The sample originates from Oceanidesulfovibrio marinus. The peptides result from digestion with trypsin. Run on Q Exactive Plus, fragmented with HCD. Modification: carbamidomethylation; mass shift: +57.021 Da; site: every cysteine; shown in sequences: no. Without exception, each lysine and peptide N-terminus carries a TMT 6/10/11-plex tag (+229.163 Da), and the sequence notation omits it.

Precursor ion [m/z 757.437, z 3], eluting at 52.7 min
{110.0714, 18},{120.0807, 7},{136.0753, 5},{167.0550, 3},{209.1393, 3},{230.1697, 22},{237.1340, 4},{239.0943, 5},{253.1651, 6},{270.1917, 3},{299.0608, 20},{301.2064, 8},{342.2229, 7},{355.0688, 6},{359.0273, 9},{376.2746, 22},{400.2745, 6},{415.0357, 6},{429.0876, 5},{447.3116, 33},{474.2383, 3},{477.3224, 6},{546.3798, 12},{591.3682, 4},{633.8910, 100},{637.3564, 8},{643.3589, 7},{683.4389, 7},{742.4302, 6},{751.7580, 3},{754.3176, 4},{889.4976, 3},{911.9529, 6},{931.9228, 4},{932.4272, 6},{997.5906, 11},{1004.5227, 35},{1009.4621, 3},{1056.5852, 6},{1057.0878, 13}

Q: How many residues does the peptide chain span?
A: Residue count: 15.

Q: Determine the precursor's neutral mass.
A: 2269.289 Da, found by subtracting 1.00728 from the m/z and multiplying the difference by 3.

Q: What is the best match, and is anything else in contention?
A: AVNEVFDLRPFYITK (99%)

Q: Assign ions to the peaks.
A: imm. F = 120.0807 | imm. Y = 136.0753 | intact tag = 230.1697 | internal LR = 270.1917 | b1+ = 301.2064 | y1+ = 376.2746 | b2+ = 400.2745 | y2+ = 477.3224 | y8++ = 633.8910 | b9++ = 637.3564 | b4+ = 643.3589 | b5+ = 742.4302 | prec-NH3+++ = 751.7580 | b6+ = 889.4976 | y6+ = 997.5906 | b7+ = 1004.5227

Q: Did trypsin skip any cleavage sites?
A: None.